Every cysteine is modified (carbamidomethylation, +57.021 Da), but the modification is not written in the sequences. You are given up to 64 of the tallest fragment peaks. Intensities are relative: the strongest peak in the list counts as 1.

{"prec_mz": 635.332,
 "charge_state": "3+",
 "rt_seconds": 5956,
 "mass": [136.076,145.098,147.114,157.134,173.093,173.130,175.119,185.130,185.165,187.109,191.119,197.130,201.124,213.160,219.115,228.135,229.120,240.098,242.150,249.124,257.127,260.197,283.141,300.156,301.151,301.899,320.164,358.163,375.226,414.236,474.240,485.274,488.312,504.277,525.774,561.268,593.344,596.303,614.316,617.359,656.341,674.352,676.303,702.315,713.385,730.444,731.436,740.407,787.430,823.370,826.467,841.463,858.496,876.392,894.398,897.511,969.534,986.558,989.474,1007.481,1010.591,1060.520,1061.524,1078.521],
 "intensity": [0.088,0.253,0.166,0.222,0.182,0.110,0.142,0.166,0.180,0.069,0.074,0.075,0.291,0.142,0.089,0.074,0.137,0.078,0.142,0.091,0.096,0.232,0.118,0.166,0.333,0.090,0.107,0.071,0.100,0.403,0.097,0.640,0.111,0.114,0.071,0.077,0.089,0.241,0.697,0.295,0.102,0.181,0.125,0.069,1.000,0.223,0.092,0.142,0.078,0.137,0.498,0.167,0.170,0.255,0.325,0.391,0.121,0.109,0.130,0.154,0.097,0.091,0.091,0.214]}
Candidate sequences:
  GPGTSFEFALAIVEALN(-nh3)GK (65%)
Neutral mass: 1902.974 Da
Fragment ions:
m/z 147.114: y1
m/z 157.134: int AL-CO
m/z 185.130: int AL
m/z 185.165: int IV-CO
m/z 187.109: y2-NH3
m/z 191.119: int FA-CO
m/z 201.124: int VE-CO
m/z 213.160: int IV
m/z 219.115: int FA
m/z 229.120: int VE
m/z 283.141: y3-H2O
m/z 300.156: int VEA
m/z 301.151: y3
m/z 414.236: y4
m/z 485.274: y5
m/z 596.303: y6-H2O
m/z 614.316: y6
m/z 676.303: b7
m/z 713.385: y7
m/z 787.430: y15-H2O^2
m/z 823.370: b8
m/z 826.467: y8
m/z 876.392: b9-H2O
m/z 894.398: b9
m/z 897.511: y9
m/z 989.474: b10-H2O
m/z 1007.481: b10
m/z 1010.591: y10
m/z 1060.520: b11-H2O
m/z 1061.524: b11-H2O isotope
m/z 1078.521: b11

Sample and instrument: Organism(s): Homo sapiens. Experimental condition: time: 1 h; method: label-free. Cleaved with trypsin. Peptide fragmentation: HCD.